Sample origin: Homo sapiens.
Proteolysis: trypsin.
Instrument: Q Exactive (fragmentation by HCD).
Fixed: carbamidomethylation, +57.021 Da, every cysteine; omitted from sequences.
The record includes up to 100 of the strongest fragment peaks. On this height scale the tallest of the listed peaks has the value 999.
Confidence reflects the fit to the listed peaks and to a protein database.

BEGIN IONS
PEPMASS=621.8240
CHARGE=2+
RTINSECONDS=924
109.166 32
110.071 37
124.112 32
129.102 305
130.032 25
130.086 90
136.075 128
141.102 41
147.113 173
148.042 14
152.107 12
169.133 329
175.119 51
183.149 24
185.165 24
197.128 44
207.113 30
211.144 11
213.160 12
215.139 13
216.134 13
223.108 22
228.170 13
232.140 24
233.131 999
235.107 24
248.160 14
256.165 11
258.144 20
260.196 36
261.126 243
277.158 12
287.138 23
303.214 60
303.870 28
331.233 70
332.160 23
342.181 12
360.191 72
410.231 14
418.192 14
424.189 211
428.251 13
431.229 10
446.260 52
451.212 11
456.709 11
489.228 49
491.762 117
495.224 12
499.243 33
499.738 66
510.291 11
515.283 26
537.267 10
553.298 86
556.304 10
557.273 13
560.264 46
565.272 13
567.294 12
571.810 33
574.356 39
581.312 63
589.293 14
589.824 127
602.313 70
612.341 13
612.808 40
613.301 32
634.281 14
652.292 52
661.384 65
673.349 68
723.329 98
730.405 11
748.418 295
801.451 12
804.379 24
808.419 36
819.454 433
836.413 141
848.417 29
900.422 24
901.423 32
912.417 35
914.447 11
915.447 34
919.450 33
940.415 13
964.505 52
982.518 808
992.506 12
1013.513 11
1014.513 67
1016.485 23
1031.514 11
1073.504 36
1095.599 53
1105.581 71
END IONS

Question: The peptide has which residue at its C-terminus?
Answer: Residue: lysine (K).

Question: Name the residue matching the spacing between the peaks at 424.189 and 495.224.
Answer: The gap equals 71.035 and corresponds to alanine (A), which has a residue mass of 71.037.

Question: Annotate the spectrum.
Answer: y1 at 147.113; y2 at 260.196; y3 at 331.233; y4 at 446.260; y5 at 574.356; y6 at 661.384; y7 at 748.418; y8 at 819.454; y8^2+ at 410.231; y9 at 982.518; y9^2+ at 491.762; y10 at 1095.599; b2 at 261.126; b3 at 424.189; b4 at 495.224; b8 at 912.417; b8^2+ at 456.709; y1-H2O at 129.102; y1-NH3 at 130.086; y4-H2O at 428.251; y7-H2O at 730.405; y8-H2O at 801.451; y9-H2O at 964.505; b2-CH4SO at 197.128; b3-CH4SO at 360.191; b4-CH4SO at 431.229; b8-CH4SO at 848.417; b9-CH4SO at 919.450; a2 at 233.131; parent-CH4SO^2+ at 589.824; internal-YA-CO at 207.113; internal-SK at 216.134; internal-YA at 235.107; internal-SSKD at 418.192; imm(Y) at 136.075

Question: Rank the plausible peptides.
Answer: M[+15.9949]IYASSKDAIK
Assignment confidence: 0.99
Also possible: none close

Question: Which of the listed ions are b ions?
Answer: b2, b3, b4 and b8.

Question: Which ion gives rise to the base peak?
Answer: It is a2 at m/z 233.131: the first 2 residues (MI), charge 1+, minus CO.